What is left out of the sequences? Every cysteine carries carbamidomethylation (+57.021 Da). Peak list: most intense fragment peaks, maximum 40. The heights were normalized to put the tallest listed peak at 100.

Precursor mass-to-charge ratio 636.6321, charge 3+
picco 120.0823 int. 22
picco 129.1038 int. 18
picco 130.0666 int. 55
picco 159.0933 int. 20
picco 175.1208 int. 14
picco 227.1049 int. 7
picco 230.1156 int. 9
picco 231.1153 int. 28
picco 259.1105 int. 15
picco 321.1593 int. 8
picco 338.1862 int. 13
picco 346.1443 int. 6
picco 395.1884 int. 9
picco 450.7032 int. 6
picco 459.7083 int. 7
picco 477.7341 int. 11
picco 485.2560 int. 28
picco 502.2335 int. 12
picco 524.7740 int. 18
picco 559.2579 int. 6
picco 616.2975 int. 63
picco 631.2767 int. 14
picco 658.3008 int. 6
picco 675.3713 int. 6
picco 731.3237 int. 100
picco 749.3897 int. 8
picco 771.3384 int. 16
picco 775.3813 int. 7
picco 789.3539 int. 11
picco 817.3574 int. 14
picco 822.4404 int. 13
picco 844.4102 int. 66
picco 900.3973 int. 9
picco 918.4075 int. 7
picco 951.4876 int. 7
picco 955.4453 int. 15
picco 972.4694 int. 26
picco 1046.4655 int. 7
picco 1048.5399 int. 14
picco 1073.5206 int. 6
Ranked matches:
1. (+42.01)-SFKDEWTQLDMFYR (0.99)
Elemental formula: C88H122N20O26S
Theoretical neutral mass: 1906.8560 Da
Explained intensity: 67%
Peaks accounted for: 731.32 -> y5, 844.41 -> y6, 616.30 -> y4, 485.26 -> y3, 972.47 -> y7, 120.08 -> imm(F), 159.09 -> imm(W), 955.45 -> y7-NH3, 259.11 -> b2-H2O, 631.28 -> b5-H2O, 817.36 -> b6-H2O, 175.12 -> y1, 338.19 -> y2, 502.23 -> b4-H2O, 477.73 -> y7-H2O++, 230.12 -> internal TQ, 321.16 -> y2-NH3, 459.71 -> b7-H2O++, 1046.47 -> b8-H2O, 918.41 -> b7-H2O, 559.26 -> internal KDEW, 1073.52 -> y8

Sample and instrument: Material from Homo sapiens was analysed. The enzyme used for digestion was trypsin. Frag. method: HCD.